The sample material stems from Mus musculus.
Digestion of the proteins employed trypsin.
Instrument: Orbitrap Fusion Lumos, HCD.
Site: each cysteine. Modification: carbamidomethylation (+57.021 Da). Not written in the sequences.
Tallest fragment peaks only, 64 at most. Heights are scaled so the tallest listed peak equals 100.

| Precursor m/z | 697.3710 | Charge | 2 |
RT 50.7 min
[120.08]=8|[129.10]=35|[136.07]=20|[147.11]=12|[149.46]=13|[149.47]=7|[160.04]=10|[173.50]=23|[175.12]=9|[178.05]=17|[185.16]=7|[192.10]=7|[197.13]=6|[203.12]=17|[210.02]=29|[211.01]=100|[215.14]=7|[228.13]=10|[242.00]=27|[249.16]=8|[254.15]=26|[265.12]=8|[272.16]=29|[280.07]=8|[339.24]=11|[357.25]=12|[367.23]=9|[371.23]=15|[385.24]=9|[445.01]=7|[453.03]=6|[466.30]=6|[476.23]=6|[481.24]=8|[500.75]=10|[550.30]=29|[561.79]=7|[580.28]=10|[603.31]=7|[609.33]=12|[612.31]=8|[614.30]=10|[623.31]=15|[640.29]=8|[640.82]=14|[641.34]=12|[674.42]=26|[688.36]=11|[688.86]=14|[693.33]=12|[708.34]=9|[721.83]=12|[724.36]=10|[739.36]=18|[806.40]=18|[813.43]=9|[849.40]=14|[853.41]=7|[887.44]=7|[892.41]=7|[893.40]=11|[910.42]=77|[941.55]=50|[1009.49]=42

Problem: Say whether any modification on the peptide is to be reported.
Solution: Negative.

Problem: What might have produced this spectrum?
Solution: IGTLVGEDKYGNK (almost certain, 99%)

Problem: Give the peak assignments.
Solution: 147.11 is y1, 481.24 is y4, 609.33 is y5, 724.36 is y6, 853.41 is y7, 910.42 is y8, 1009.49 is y9, 561.79 is y10(2+), 612.31 is y11(2+), 640.82 is y12(2+), 272.16 is b3, 385.24 is b4, 129.10 is y1-H2O, 892.41 is y8-H2O, 893.40 is y8-NH3, 603.31 is y11-H2O(2+), 254.15 is b3-H2O, 367.23 is b4-H2O, 466.30 is b5-H2O, 357.25 is a4, 688.36 is prec-H2O(2+), 688.86 is prec-NH3(2+), 371.23 is int(GTLV), 136.07 is Y immonium

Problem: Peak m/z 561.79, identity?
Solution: The m/z 561.79 peak is y10(2+), meaning the last 10 residues (LVGEDKYGNK), charge 2+.